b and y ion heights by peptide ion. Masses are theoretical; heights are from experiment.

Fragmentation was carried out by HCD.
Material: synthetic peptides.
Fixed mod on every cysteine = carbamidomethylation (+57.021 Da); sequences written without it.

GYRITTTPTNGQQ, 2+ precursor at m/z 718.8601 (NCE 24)
147.08 510 y_1
275.14 67 y_2
332.16 91 y_3
377.19 77 b_3
446.20 72 y_4
490.28 89 b_4
547.25 20 y_5
581.80 95 b_11^2
591.32 126 b_5
644.30 748 y_6
645.83 165 b_12^2
692.37 198 b_6
745.35 129 y_7
793.42 999 b_7
846.40 45 y_8
947.44 25 y_9
991.52 130 b_9
1060.53 25 y_10
1105.56 186 b_10
1162.59 106 b_11
1290.64 263 b_12

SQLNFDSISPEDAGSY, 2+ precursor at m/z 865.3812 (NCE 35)
182.08 844 y_1
216.10 999 b_2
269.11 450 y_2
326.13 102 y_3
329.18 305 b_3
443.22 174 b_4
512.20 88 y_5
590.29 189 b_5
705.32 63 b_6
738.29 483 y_7
792.35 95 b_7
825.33 246 y_8
905.44 56 b_8
992.47 60 b_9

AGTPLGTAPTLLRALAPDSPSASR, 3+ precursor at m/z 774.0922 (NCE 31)
129.07 6 b_2
175.12 32 y_1
230.11 53 b_3
327.17 15 b_4
408.70 25 y_8^2
420.22 5 y_4
440.25 49 b_5
444.21 7 y_9^2
497.27 8 b_6
517.27 24 y_5
598.32 7 b_7
604.30 329 y_6
614.33 12 y_12^2
669.36 6 b_8
670.87 11 y_13^2
727.41 10 y_14^2
777.93 16 y_15^2
816.38 96 y_8
826.46 556 y_16^2
861.98 224 y_17^2
887.42 46 y_9
912.50 192 y_18^2
941.01 999 y_19^2
997.56 325 y_20^2
1000.51 14 y_10
1046.08 233 y_21^2
1071.54 23 y_11

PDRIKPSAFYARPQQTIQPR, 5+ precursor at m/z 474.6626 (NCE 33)
136.59 32 y_2^2
175.12 429 y_1
213.09 36 b_2
257.16 9 y_4^2
272.17 763 y_2
305.69 83 b_5^2
338.19 17 b_9^3
354.21 68 b_6^2
369.19 67 b_3
397.73 68 b_7^2
400.23 999 y_3
433.25 251 b_8^2
453.25 45 y_11^3
468.26 132 b_12^3
482.27 84 b_4
484.27 31 y_8^2
500.61 15 b_13^3
506.78 319 b_9^2
513.31 285 y_4
543.29 487 b_14^3
562.32 12 y_9^2
585.98 357 b_15^3
587.31 11 y_15^3
588.31 145 b_10^2
597.84 80 y_10^2
610.37 199 b_5
619.66 131 b_16^3
623.83 19 b_11^2
679.37 63 y_11^2
701.88 39 b_12^2
750.41 23 b_13^2
794.45 11 b_7
814.44 136 b_14^2
865.49 55 b_8
878.47 112 b_15^2
928.99 32 b_16^2
1012.56 13 b_9

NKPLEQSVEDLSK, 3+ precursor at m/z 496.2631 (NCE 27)
147.11 96 y_1
234.14 163 y_2
291.67 121 b_5^2
345.69 85 y_6^2
347.23 131 y_3
355.70 106 b_6^2
389.20 40 y_7^2
399.21 94 b_7^2
453.28 153 b_4
462.26 242 y_4
574.30 30 y_10^2
582.32 335 b_5
591.30 999 y_5
622.82 437 y_11^2
686.87 499 y_12^2
690.37 476 y_6
710.38 100 b_6
777.40 811 y_7
797.42 154 b_7
896.48 13 b_8
905.46 95 y_8
1034.50 32 y_9

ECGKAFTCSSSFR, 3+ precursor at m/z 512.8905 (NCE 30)
175.12 248 y_1
290.08 37 b_2
322.19 82 y_2
372.16 83 y_6^2
409.22 285 y_3
422.68 36 y_7^2
496.25 578 y_4
546.23 21 b_5
583.28 999 y_5
595.78 36 y_10^2
624.30 276 y_11^2
704.31 87 y_12^2
743.31 448 y_6
844.36 146 y_7
991.43 71 y_8
1062.47 100 y_9

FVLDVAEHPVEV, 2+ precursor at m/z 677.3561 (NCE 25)
118.09 29 y_1
247.14 790 b_2
360.23 108 b_3
440.23 10 y_8^2
443.25 109 y_4
456.23 5 b_8^2
475.26 183 b_4
554.29 121 y_10^2
554.30 121 b_10^2
574.32 85 b_5
580.31 84 y_5
603.82 11 y_11^2
618.82 102 b_11^2
645.36 27 b_6
709.35 92 y_6
774.40 24 b_7
780.39 325 y_7
879.46 202 y_8
911.46 63 b_8
994.48 401 y_9
1008.51 7 b_9
1107.57 999 y_10
1107.58 999 b_10
1206.64 34 y_11
1236.63 36 b_11

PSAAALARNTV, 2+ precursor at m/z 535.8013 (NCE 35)
118.09 9 y_1
185.09 390 b_2
219.13 14 y_2
256.13 352 b_3
327.17 171 b_4
333.18 9 y_3
369.72 5 b_8^2
398.20 76 b_5
426.74 6 b_9^2
477.26 15 b_10^2
489.28 76 y_4
511.29 15 b_6
560.32 270 y_5
582.32 6 b_7
673.40 398 y_6
738.43 14 b_8
744.44 617 y_7
815.47 607 y_8
852.47 19 b_9
886.51 699 y_9
953.52 17 b_10
973.54 999 y_10

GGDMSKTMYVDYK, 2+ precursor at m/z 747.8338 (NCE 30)
147.11 367 y_1
230.08 392 b_3
310.18 999 y_2
425.20 279 y_3
448.15 166 b_5
524.26 177 y_8^2
524.27 177 y_4
567.78 40 y_9^2
576.24 50 b_6
593.25 38 b_11^2
633.30 152 y_10^2
677.29 180 b_7
687.33 155 y_5
690.81 38 y_11^2
719.32 39 y_12^2
808.33 168 b_8
818.38 169 y_6
919.42 412 y_7
971.40 177 b_9
1047.52 220 y_8
1070.46 118 b_10
1134.55 329 y_9
1185.49 410 b_11
1348.55 40 b_12

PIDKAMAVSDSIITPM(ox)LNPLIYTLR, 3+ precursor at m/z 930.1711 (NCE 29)
175.12 253 y_1
211.14 199 b_2
326.17 187 b_3
389.25 94 y_3
454.27 121 b_4
514.76 110 b_10^2
552.31 336 y_4
558.27 337 b_11^2
656.34 155 b_6
673.88 999 y_11^2
721.88 155 b_14^2
724.40 279 y_12^2
727.38 281 b_7
826.45 386 b_8
875.53 607 y_7
989.58 229 y_8
1115.54 300 b_11
1228.62 277 b_12
1346.75 886 y_11
1442.76 218 b_14
1447.80 332 y_12

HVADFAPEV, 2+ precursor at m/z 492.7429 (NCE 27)
118.09 173 y_1
237.13 75 b_2
247.13 86 y_2
321.16 27 b_6^2
344.18 567 y_3
369.68 19 b_7^2
423.20 55 b_4
570.27 157 b_5
641.30 999 b_6
867.40 160 b_8

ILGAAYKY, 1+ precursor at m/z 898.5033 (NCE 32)
227.18 246 b_2
284.20 564 b_3
310.18 999 y_2
355.23 450 b_4
426.27 607 b_5
473.24 559 y_3
544.28 372 y_4
589.33 285 b_6
615.31 95 y_5
672.34 412 y_6
717.43 126 b_7
785.42 216 y_7

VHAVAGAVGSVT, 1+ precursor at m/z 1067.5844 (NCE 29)
237.13 266 b_2
308.17 652 b_3
407.24 367 b_4
462.26 35 y_5
478.28 444 b_5
535.30 290 b_6
590.31 24 y_7
606.34 999 b_7
661.35 61 y_8
705.40 826 b_8
760.42 40 y_9
762.43 256 b_9
831.46 226 y_10
849.46 253 b_10
948.53 233 b_11
968.52 51 y_11